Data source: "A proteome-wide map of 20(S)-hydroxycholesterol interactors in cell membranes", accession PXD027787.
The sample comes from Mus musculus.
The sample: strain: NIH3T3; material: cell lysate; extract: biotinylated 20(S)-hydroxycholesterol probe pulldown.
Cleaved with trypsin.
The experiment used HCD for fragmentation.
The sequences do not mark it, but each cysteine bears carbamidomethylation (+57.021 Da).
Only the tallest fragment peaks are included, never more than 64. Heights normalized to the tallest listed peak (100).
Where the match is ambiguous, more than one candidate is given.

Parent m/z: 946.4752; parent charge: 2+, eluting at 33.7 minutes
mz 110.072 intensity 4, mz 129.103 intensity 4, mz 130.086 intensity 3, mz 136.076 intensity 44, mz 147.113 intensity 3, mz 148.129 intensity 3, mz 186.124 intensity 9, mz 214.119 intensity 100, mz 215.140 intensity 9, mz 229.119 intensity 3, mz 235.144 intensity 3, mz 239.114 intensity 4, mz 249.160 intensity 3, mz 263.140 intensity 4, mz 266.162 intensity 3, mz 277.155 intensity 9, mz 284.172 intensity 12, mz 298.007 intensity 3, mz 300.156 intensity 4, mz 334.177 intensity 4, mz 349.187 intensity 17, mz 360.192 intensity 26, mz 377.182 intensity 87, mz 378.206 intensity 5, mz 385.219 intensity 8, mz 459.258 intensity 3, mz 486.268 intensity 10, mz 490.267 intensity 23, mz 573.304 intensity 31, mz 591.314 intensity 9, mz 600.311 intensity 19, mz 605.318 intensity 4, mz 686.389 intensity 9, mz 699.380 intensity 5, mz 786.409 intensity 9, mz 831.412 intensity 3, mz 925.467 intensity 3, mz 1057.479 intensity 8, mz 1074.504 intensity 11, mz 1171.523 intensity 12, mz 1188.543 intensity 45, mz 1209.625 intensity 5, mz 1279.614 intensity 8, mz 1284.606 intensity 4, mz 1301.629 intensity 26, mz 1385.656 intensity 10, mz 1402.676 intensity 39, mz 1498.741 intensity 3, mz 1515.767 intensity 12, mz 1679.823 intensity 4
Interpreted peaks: 110.07 is H immonium, 129.10 is y1-H2O, 130.09 is y1-NH3, 136.08 is Y immonium, 147.11 is y1, 186.12 is a2, 214.12 is b2, 215.14 is internal LT, 235.14 is internal VY-CO, 239.11 is internal TH, 249.16 is internal YL-CO, 263.14 is internal VY, 266.16 is y2-H2O, 277.16 is internal YL, 284.17 is y2, 349.19 is a3, 377.18 is b3, 385.22 is y3, 486.27 is y4, 490.27 is b4, 573.30 is b5-H2O, 591.31 is b5, 600.31 is y5, 686.39 is b6-H2O, 699.38 is y6, 786.41 is y7, 1057.48 is y9-NH3, 1074.50 is y9, 1171.52 is y10-NH3, 1188.54 is y10, 1284.61 is y11-NH3, 1301.63 is y11, 1385.66 is y12-NH3, 1402.68 is y12, 1498.74 is y13-NH3, 1515.77 is y13
Candidate sequences:
- (+43.01)-AVYLTLNQCSVNTTHK: 0.90
Theoretical neutral mass: 1890.9258 Da
Error: +5.3 ppm
Matched intensity: 89%
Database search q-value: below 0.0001
Protein's organism: Mus musculus
Neutral mass: 1890.936 Da